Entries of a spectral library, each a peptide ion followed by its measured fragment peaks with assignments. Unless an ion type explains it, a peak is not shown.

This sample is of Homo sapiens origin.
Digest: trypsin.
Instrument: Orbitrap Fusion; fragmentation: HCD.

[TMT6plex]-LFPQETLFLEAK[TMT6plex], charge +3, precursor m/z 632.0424
120.081|31 <immonium F>
215.139|6 <internal TL>
226.119|6 <internal PQ>
230.170|19 <whole tag>
233.165|15 <internal LF-CO>
243.134|8 <internal LE>
261.160|9 <internal LF>
343.254|12 <b1>
376.276|55 <y1>
447.313|76 <y2>
490.323|68 <b2>
558.344|8 <y3-H2O>
576.356|100 <y3>
689.440|56 <y4>
715.435|36 <b4>
836.509|44 <y5>
844.478|30 <b5>
927.515|41 <b6-H2O>
945.525|44 <b6>
949.593|6 <y6>
1040.599|6 <b7-H2O>
1058.609|34 <b7>
1205.678|13 <b8>
How sure: secure

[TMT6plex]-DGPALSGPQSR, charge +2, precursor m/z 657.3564
175.119|24 <y1>
226.119|8 <internal PQ>
230.170|28 <whole tag>
345.197|50 <b1>
402.218|16 <b2>
470.236|9 <y4-NH3>
485.257|8 <y10++>
487.262|6 <y4>
527.256|7 <y5-NH3>
542.314|6 <a4>
544.285|8 <y5>
570.309|28 <b4>
631.317|15 <y6>
648.355|29 <p-H2O++>
655.401|10 <a5>
683.393|26 <b5>
744.402|8 <y7>
770.426|26 <b6>
809.435|6 <b7-H2O>
827.447|37 <b7>
912.492|27 <y9>
969.512|100 <y10>
1052.555|10 <b9>
How sure: secure

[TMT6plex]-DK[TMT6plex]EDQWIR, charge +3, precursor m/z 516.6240
158.093|8 <y1-NH3>
159.092|24 <immonium W>
175.119|61 <y1>
230.170|28 <whole tag>
271.177|8 <y2-NH3>
345.197|11 <b1>
416.253|9 <b3++>
473.766|100 <b4++>
510.622|11 <p-H2O+++>
510.955|12 <p-H2O+++ iso1>
537.796|67 <b5++>
602.341|81 <y4>
630.836|57 <b6++>
687.373|23 <b7++>
717.370|9 <y5>
How sure: secure